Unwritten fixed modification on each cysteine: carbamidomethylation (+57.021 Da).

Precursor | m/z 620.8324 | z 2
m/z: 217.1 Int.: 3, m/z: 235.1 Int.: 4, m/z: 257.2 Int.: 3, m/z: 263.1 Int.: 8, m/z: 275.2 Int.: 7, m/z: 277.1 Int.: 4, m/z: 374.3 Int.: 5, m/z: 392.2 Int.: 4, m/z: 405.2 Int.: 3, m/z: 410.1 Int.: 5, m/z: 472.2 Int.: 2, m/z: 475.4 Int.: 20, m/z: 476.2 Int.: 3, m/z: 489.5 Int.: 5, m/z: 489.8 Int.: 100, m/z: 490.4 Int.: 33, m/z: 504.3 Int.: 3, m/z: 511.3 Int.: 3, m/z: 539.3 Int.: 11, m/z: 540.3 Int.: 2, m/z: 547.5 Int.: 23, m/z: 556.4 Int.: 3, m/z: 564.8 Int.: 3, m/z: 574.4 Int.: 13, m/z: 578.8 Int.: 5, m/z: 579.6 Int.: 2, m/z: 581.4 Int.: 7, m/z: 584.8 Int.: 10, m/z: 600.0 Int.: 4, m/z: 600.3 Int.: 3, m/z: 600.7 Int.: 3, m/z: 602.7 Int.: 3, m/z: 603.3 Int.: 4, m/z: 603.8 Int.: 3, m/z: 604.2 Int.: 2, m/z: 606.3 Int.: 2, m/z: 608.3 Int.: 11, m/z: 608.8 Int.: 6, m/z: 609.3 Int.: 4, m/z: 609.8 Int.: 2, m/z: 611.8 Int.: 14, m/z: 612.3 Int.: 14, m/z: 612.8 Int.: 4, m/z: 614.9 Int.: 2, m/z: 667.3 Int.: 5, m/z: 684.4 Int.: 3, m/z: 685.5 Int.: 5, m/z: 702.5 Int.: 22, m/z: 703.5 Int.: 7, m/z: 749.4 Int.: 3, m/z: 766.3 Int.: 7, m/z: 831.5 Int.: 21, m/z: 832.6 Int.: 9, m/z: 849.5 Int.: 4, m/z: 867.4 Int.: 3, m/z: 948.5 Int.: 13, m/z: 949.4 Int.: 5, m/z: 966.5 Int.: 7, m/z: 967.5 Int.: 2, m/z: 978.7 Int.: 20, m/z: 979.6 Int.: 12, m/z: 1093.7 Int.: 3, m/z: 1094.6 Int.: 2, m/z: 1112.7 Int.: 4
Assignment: FDFEQVTVKK, 99%
Precursor mass error: +0.2 ppm
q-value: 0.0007
Source protein: Microprocessor complex subunit DGCR8 (DGCR8, Q8WYQ5)
Measured neutral mass: 1239.650 Da
Ion assignments:
m/z 275.2: y2+
m/z 374.3: y3+
m/z 475.4: y4+
m/z 574.4: y5+
m/z 702.5: y6+
m/z 831.5: y7+
m/z 978.7: y8+
m/z 489.8: y8++
m/z 1093.7: y9+
m/z 547.5: y9++
m/z 263.1: b2+
m/z 410.1: b3+
m/z 539.3: b4+
m/z 667.3: b5+
m/z 766.3: b6+
m/z 867.4: b7+
m/z 966.5: b8+
m/z 1094.6: b9+
m/z 257.2: y2-H2O+
m/z 556.4: y5-H2O+
m/z 684.4: y6-H2O+
m/z 685.5: y6-NH3+
m/z 392.2: b3-H2O+
m/z 749.4: b6-NH3+
m/z 849.5: b7-H2O+
m/z 948.5: b8-H2O+
m/z 235.1: a2+
m/z 511.3: a4+
m/z 611.8: parent-H2O++
m/z 540.3: b4+ isotope
m/z 703.5: y6+ isotope
m/z 832.6: y7+ isotope
m/z 967.5: b8+ isotope
m/z 979.6: y8+ isotope

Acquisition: The biological material was derived from Homo sapiens. The study identifies and quantifies phosphorylated peptides of the protein DGCR8 in control cells and in cells with coilin knocked down. DGCR8 was isolated as a band on an SDS-PAGE gel, digested in the gel and analysed by LC-MS/MS. There is one run per condition. Sample details: material: DGCR8 protein gel band; genotype: control; extract: in-gel tryptic digest. The enzyme used for digestion was trypsin. Acquired on Orbitrap Fusion with CID. Fragments were measured at unit resolution, so match them within 0.5 m/z.